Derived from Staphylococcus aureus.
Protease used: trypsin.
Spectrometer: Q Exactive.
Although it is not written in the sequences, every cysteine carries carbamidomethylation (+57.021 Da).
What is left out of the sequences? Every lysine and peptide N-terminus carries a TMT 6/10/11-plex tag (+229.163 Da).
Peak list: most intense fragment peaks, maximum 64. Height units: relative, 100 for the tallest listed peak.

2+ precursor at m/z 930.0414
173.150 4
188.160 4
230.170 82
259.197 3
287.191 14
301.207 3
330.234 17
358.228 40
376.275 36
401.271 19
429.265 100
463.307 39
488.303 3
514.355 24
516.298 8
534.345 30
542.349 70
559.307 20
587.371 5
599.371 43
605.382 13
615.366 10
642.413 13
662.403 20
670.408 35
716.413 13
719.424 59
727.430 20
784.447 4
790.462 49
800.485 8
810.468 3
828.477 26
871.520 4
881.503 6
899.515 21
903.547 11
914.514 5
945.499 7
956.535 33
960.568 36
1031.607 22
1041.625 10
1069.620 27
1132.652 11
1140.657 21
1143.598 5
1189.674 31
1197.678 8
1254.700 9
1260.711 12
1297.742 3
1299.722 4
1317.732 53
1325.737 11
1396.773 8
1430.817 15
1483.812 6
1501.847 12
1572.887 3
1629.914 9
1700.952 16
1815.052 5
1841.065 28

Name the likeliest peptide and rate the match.
GAAIGAGTAGLAGGAASK
ID confidence: 99%

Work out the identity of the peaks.
230.170 cleaved tag; 259.197 a(1); 287.191 b(1); 330.234 a(2); 358.228 b(2); 376.275 y(1); 401.271 a(3); 429.265 b(3); 463.307 y(2); 514.355 a(4); 534.345 y(3); 542.349 b(4); 587.371 y(4)-H2O; 599.371 b(5); 605.382 y(4); 642.413 a(6); 662.403 y(5); 670.408 b(6); 719.424 y(6); 727.430 b(7); 790.462 y(7); 800.485 a(8); 810.468 b(8)-H2O; 828.477 b(8); 871.520 a(9); 881.503 b(9)-H2O; 899.515 b(9); 903.547 y(8); 956.535 b(10); 960.568 y(9); 1031.607 y(10); 1041.625 a(11); 1069.620 b(11); 1132.652 y(11); 1140.657 b(12); 1189.674 y(12); 1197.678 b(13); 1254.700 b(14); 1260.711 y(13); 1297.742 a(15); 1299.722 y(14)-H2O; 1317.732 y(14); 1325.737 b(15); 1396.773 b(16); 1430.817 y(15); 1483.812 b(17); 1501.847 y(16); 1572.887 y(17)